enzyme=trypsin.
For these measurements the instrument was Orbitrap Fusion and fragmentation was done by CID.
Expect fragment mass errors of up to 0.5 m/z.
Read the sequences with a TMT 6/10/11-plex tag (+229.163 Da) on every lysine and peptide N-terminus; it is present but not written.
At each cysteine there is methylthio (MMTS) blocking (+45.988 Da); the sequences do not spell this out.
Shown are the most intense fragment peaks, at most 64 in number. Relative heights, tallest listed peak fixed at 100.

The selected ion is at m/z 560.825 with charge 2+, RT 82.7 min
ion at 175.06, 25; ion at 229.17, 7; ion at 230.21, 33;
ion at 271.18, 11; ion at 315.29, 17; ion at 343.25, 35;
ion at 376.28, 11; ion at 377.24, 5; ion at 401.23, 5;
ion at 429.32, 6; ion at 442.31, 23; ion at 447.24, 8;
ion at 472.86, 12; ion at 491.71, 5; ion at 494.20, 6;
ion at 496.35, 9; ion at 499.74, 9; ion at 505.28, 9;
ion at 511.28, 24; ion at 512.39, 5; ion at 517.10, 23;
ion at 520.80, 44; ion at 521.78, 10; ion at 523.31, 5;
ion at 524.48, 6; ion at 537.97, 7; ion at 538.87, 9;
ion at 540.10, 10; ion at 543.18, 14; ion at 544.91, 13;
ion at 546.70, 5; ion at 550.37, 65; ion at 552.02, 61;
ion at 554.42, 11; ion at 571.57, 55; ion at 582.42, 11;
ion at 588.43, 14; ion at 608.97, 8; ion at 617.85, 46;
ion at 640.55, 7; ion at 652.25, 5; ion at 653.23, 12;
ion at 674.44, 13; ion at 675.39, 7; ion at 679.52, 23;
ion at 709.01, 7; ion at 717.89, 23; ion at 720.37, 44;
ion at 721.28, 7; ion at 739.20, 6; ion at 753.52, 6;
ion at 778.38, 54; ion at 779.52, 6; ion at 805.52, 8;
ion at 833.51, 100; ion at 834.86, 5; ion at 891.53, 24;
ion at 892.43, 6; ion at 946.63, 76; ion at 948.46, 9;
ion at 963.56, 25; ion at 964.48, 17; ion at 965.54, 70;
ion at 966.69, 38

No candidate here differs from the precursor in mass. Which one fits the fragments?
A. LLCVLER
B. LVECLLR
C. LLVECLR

B
Compare the matched b and y ions: 4 for A, 11 for B and 5 for C.

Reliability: 0.99
Peak annotations: y1 = 175.06, y2-NH3 = 271.18, a1 = 315.29, b1 = 343.25, y3 = 401.23, b2 = 442.31, y4 = 550.37, p-H2O²⁺ = 552.02, b3 = 571.57, y5 = 679.52, b4 = 720.37, b4 M+1 = 721.28, y6 = 778.38, y6 M+1 = 779.52, a5 = 805.52, b5 = 833.51, b6 = 946.63